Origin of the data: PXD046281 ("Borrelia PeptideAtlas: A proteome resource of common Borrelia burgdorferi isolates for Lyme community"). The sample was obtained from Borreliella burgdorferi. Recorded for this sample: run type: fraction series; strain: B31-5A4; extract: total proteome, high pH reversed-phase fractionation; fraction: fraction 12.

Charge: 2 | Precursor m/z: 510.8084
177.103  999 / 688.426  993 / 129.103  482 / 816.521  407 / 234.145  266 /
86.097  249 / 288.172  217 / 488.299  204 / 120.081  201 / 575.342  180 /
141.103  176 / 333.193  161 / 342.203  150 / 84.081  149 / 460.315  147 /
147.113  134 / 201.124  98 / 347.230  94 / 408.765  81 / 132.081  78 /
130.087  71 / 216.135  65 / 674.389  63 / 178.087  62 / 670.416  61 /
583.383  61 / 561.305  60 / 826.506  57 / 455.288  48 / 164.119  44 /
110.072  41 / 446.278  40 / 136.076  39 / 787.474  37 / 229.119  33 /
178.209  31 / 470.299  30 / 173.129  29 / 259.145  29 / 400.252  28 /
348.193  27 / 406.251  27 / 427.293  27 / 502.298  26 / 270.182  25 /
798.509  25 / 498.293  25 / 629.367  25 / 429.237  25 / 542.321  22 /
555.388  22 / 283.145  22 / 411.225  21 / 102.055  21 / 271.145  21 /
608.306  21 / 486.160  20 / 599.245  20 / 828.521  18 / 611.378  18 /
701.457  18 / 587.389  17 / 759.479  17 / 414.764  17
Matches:
#1 [+42.0106]-VSGFKLISK, probability 99%
Calculated monoisotopic mass: 1019.6015 Da; Bond coverage: 5 of 8; Precursor neutral mass: 1019.602 Da; Stretches of unproven order: V1-S2, G3-K5
Matched peaks: y1 147.11, y2 234.15, y3 347.23, y4 460.32, b2 229.12, b5 561.31, b6 674.39, b7 787.47, y1-18 129.10, y1-17 130.09, y2-18 216.14, a2 201.12, a7 759.48, precursor-17^2 502.30, int GFK 333.19, int GFKL 446.28, K-17 immonium 84.08, L/I immonium 86.10, F immonium 120.08